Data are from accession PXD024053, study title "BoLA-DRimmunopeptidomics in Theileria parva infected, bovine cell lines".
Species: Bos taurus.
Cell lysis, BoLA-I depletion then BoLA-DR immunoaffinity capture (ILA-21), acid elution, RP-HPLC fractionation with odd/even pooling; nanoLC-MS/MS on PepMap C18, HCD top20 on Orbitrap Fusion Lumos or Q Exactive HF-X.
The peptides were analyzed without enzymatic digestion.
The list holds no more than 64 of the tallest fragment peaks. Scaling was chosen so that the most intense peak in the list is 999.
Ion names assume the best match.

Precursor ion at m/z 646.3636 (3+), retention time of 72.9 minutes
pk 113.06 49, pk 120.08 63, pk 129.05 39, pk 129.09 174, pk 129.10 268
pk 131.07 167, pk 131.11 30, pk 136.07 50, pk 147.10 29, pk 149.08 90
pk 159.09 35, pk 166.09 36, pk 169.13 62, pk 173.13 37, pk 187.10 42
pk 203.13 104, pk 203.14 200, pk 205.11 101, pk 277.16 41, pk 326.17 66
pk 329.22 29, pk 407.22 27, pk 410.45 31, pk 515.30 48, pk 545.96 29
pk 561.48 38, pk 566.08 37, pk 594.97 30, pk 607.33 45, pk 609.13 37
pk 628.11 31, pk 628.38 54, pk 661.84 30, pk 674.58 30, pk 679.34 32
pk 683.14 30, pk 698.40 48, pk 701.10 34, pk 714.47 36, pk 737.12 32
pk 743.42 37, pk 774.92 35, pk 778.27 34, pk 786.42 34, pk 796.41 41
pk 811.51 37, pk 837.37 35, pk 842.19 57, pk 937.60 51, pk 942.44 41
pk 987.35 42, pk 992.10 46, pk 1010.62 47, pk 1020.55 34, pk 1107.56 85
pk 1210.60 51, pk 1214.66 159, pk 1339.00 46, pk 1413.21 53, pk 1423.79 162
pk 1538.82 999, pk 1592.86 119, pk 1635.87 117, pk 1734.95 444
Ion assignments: b(13) (1538.82), b(15) (1734.95), y(2) (203.14), b(12) (1423.79), b(14) (1635.87), internal-PLD (326.17), b(5) (628.38), b(4) (515.30), b(10)++ (607.33), y(14)-NH3++ (796.41), a(2) (173.13), immonium W (159.09), b(3) (329.22)
Best candidate: SLKWLDLKDNPLDPVLA
Confidence in the match: 99%
Could also be: nothing close
Mass error: +1.0 ppm
Bond coverage: 8 of 16
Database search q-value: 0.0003
Protein match: Leucine-rich repeat-containing protein 59 (LRRC59, Q5E9X4)
Species: Bos taurus
Neutral mass: 1936.069 Da
Stretches of unproven order: S1-K3, D6-N10, P11-L12, L16-A17